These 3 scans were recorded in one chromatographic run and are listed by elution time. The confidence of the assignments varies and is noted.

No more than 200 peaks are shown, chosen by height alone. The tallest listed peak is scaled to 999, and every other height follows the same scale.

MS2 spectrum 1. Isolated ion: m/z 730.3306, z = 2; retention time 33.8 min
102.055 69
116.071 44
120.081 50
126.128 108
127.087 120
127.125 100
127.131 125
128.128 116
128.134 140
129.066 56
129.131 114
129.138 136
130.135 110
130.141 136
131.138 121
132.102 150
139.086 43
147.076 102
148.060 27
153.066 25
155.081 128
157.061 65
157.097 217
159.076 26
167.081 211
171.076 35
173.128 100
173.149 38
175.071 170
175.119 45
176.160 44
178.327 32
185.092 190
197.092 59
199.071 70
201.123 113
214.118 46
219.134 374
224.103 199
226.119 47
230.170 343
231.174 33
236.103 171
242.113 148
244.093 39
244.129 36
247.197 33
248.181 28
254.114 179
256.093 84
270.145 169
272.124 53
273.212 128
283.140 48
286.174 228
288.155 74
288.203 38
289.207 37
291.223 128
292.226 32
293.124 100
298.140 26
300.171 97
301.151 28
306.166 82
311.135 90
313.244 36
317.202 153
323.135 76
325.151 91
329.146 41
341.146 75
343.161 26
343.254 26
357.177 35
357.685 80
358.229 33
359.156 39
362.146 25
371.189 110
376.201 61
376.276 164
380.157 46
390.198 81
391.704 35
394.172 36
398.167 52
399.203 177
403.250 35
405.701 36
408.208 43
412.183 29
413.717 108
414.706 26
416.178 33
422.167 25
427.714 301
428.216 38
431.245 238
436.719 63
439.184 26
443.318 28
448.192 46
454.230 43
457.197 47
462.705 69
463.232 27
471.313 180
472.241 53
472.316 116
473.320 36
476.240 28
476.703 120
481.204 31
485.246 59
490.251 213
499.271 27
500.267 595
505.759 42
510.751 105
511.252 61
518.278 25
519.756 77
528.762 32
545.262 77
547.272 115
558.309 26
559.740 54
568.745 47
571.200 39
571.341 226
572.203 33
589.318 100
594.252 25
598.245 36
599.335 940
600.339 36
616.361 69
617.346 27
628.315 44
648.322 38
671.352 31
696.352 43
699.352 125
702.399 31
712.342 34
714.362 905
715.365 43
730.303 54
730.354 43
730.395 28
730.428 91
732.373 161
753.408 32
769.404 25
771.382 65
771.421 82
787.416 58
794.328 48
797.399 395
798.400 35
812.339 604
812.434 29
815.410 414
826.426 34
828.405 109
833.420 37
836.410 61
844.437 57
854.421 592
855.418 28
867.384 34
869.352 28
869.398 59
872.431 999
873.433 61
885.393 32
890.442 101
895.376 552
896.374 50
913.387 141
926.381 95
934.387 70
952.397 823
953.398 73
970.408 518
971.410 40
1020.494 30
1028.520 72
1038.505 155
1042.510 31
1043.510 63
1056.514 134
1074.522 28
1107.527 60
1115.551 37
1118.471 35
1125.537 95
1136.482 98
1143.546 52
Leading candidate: [TMT6plex]-SNS[Phospho]VDTGPSSSL, 99%
Calculated monoisotopic mass: 1458.6442 Da | Mass error: +1.7 ppm | Intensity explained: 56% | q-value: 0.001 | Measured neutral mass: 1458.647 Da | Specificity: one end was not made by the enzyme
Peak annotations: tag reporter at 126.13 | internal-GP-CO at 127.09 | tag reporter at 127.13 | tag reporter at 127.13 | tag reporter at 128.13 | tag reporter at 128.13 | tag reporter at 129.13 | tag reporter at 129.14 | tag reporter at 130.14 | tag reporter at 130.14 | tag reporter at 131.14 | y1 at 132.10 | internal-SS-CO at 147.08 | internal-GP at 155.08 | internal-SS-H2O at 157.06 | internal-PS-CO at 157.10 | internal-TG at 159.08 | internal-PS-H2O at 167.08 | internal-SS at 175.07 | internal-PS at 185.09 | y2-H2O at 201.12 | y2 at 219.13 | internal-GPS-H2O at 224.10 | cleaved tag at 230.17 | cleaved tag M+1 at 231.17 | internal-GPS at 242.11 | internal-PSS-H2O at 254.11 | internal-PSS at 272.12 | y3-H2O at 288.16 | y3 at 306.17 | b1 at 317.20 | internal-GPSS at 329.15 | internal-TGPS at 343.16 | internal-PSSS at 359.16 | a2 at 403.25 | b2 at 431.25 | y5-H2O at 472.24 | y5 at 490.25 | b3-H3PO4 at 500.27 | y6 at 547.27 | b3 at 598.25 | b4-H3PO4 at 599.34 | b4-H3PO4 M+1 at 600.34 | y7 at 648.32 | b5-H3PO4 at 714.36 | b5-H3PO4 M+1 at 715.37 | b5-H2O at 794.33 | b5 at 812.34 | b6-H3PO4 at 815.41 | b7-H3PO4 at 872.43 | b7-H3PO4 M+1 at 873.43 | a6 at 885.39 | b6-H2O at 895.38 | b6-H2O M+1 at 896.37 | b6 at 913.39 | b7-H2O at 952.40 | b7-H2O M+1 at 953.40 | b7 at 970.41 | b7 M+1 at 971.41 | b9-H3PO4 at 1056.51 | b9-H2O at 1136.48 | b10-H3PO4 at 1143.55

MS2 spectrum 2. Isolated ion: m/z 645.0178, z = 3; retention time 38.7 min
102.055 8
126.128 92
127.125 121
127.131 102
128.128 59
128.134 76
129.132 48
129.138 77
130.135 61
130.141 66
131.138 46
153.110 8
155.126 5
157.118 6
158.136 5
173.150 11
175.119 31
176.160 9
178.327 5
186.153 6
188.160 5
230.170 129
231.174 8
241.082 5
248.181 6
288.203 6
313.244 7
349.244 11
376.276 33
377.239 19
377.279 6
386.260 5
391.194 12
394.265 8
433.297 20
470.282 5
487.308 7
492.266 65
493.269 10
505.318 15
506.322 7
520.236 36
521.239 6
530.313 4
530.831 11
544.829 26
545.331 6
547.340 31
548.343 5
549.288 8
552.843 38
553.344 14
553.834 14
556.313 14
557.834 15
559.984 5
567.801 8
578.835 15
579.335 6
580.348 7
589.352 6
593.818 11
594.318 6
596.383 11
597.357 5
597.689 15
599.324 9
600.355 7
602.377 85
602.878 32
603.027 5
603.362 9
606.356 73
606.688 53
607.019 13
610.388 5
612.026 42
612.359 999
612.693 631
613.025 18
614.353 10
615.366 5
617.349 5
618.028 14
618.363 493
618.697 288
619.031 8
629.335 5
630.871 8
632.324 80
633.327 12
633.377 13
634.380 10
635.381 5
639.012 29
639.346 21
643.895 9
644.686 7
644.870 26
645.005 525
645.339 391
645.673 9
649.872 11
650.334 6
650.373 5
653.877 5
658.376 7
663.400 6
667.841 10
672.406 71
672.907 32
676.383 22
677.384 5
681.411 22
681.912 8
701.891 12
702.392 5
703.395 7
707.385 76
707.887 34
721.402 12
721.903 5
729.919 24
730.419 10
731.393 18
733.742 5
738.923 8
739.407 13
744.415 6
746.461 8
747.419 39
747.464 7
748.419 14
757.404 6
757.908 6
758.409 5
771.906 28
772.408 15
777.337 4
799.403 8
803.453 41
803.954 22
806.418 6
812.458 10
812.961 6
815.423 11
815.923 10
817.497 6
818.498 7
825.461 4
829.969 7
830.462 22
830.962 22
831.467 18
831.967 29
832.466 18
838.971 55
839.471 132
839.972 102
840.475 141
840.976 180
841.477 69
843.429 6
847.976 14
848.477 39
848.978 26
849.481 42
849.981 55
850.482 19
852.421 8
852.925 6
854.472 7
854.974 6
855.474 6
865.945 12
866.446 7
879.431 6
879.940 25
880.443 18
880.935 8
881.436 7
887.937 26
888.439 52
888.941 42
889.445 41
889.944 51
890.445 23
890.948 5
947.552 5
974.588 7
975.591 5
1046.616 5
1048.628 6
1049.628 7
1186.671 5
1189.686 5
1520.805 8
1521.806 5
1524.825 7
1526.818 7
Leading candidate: [TMT6plex]-FN[Deamidated]GT[Phospho]VK[TMT6plex]AENGK[TMT6plex], 90%
Calculated monoisotopic mass: 1932.0326 Da | Mass error: -0.5 ppm | Intensity explained: 45% | Measured neutral mass: 1932.032 Da
Peak annotations: imm(E) at 102.06 | tag reporter at 126.13 | tag reporter at 127.13 | tag reporter at 127.13 | tag reporter at 128.13 | tag reporter at 128.13 | tag reporter at 129.13 | tag reporter at 129.14 | tag reporter at 130.14 | tag reporter at 130.14 | tag reporter at 131.14 | cleaved tag at 230.17 | cleaved tag M+1 at 231.17 | a1 at 349.24 | y1 at 376.28 | b1 at 377.24 | y1 M+1 at 377.28 | y2 at 433.30 | b2 at 492.27 | b2 M+1 at 493.27 | y3-NH3 at 530.31 | b6-H3PO4(2+) at 544.83 | b6-H3PO4(2+) M+1 at 545.33 | y3 at 547.34 | y3 M+1 at 548.34 | b3 at 549.29 | y6(2+) at 552.84 | y6(2+) M+1 at 553.34 | b7-H3PO4(2+) at 580.35 | b6(2+) at 593.82 | b6(2+) M+1 at 594.32 | y7(2+) at 602.38 | y7(2+) M+1 at 602.88 | precursor-H3PO4(3+) at 612.36 | precursor-H3PO4(3+) M+1 at 612.69 | precursor-H3PO4(3+) M+2 at 613.03 | b7(2+) at 629.34 | b4-H3PO4 at 632.32 | b4-H3PO4 M+1 at 633.33 | precursor-H2O(3+) at 639.01 | precursor-H2O(3+) M+1 at 639.35 | y4-H2O at 658.38 | y9-H3PO4(2+) at 672.41 | y9-H3PO4(2+) M+1 at 672.91 | y4 at 676.38 | y4 M+1 at 677.38 | b9-H3PO4(2+) at 701.89 | b9-H3PO4(2+) M+1 at 702.39 | y9(2+) at 721.40 | y9(2+) M+1 at 721.90 | y10-H3PO4(2+) at 729.92 | y10-H3PO4(2+) M+1 at 730.42 | b5-H3PO4 at 731.39 | y5 at 747.42 | y5 M+1 at 748.42

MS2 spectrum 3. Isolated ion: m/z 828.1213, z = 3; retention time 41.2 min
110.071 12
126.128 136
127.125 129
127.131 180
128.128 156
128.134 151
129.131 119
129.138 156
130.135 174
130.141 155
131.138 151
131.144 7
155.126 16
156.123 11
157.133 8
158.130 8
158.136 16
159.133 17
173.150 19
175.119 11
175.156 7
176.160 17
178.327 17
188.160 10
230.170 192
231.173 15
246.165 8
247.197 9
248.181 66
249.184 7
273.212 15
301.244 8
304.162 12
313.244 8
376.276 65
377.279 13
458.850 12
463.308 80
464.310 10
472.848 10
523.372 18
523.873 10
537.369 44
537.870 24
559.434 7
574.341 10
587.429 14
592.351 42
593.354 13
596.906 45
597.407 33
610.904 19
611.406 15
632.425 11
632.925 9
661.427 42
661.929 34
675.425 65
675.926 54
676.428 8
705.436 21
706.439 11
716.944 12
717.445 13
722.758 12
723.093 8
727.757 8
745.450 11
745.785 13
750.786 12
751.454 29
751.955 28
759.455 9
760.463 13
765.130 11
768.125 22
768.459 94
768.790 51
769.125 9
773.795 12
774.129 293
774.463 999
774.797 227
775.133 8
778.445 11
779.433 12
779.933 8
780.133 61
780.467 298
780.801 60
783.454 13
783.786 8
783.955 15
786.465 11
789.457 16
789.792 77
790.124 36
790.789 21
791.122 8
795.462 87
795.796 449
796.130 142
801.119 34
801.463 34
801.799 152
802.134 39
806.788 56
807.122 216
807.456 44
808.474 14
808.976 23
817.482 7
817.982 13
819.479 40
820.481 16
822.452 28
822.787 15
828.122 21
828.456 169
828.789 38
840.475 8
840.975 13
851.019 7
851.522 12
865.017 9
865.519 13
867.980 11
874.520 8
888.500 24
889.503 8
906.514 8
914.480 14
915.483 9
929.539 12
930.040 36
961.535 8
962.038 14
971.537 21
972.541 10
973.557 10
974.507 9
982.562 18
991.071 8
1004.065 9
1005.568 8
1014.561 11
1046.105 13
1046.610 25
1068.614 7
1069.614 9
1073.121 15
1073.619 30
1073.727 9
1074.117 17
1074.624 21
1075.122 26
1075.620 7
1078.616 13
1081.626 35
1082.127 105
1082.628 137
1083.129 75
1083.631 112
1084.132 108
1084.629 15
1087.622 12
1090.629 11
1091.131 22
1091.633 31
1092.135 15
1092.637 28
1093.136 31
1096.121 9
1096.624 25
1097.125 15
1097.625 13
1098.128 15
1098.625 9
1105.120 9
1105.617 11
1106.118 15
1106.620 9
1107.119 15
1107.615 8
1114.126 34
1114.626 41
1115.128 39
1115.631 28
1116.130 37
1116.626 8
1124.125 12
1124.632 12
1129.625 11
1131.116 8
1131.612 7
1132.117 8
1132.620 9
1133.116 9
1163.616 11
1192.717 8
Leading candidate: [TMT6plex]-K[TMT6plex]K[TMT6plex]EFEM[Oxidation]S[Phospho]NLQ[Deamidated]SK[TMT6plex], 75%
Measured neutral mass: 2481.342 Da
Peak annotations: tag reporter at 126.13 | tag reporter at 127.13 | tag reporter at 127.13 | tag reporter at 128.13 | tag reporter at 128.13 | tag reporter at 129.13 | tag reporter at 129.14 | tag reporter at 130.14 | tag reporter at 130.14 | tag reporter at 131.14 | tag reporter at 131.14 | cleaved tag at 230.17 | cleaved tag M+1 at 231.17 | y1 at 376.28 | y1 M+1 at 377.28 | y2 at 463.31 | y2 M+1 at 464.31 | b2(2+) at 472.85 | b3(2+) at 537.37 | b3(2+) M+1 at 537.87 | a1 at 559.43 | y3-H2O at 574.34 | b1 at 587.43 | y3 at 592.35 | y3 M+1 at 593.35 | b4(2+) at 610.90 | b4(2+) M+1 at 611.41 | b5(2+) at 675.43 | b5(2+) M+1 at 675.93 | b5(2+) M+2 at 676.43 | y4 at 705.44 | y4 M+1 at 706.44 | b7-H3PO4(2+) at 783.45 | b7-H3PO4(2+) M+1 at 783.96 | precursor-H3PO4(3+) at 795.46 | precursor-CH4SO(3+) at 806.79 | y5 at 819.48 | y5 M+1 at 820.48 | precursor-NH3(3+) at 822.45 | precursor-NH3(3+) M+1 at 822.79 | precursor(3+) at 828.12 | b8-H3PO4(2+) at 840.48 | b8-H3PO4(2+) M+1 at 840.98 | y6-H3PO4 at 888.50 | y6-H3PO4 M+1 at 889.50 | b10-H3PO4(2+) at 961.54 | b10-H3PO4(2+) M+1 at 962.04 | b3 at 1073.73

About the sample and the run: Organism(s): Mus musculus. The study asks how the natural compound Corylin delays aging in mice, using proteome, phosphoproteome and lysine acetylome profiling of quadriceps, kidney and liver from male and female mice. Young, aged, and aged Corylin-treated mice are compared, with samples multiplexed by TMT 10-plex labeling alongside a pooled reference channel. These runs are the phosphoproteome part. Tissue proteins extracted, trypsin digested, TMT 10-plex labeled and pooled; acetyl-lysine immunoaffinity enrichment, then TiO2 phosphopeptide enrichment of flow-through; 2D nanoLC-MS/MS on Dionex UltiMate 3000 with Orbitrap Fusion Lumos, MS2 quantification. Experimental condition: strain: C57BL/6J; material: quadriceps muscle; extract: TiO2 phosphopeptide enrichment (acetyl-lysine flow-through); sex: male; mixed groups: young, aged, aged + Corylin, pooled reference. Cleaved with trypsin. Spectra from Orbitrap Fusion Lumos.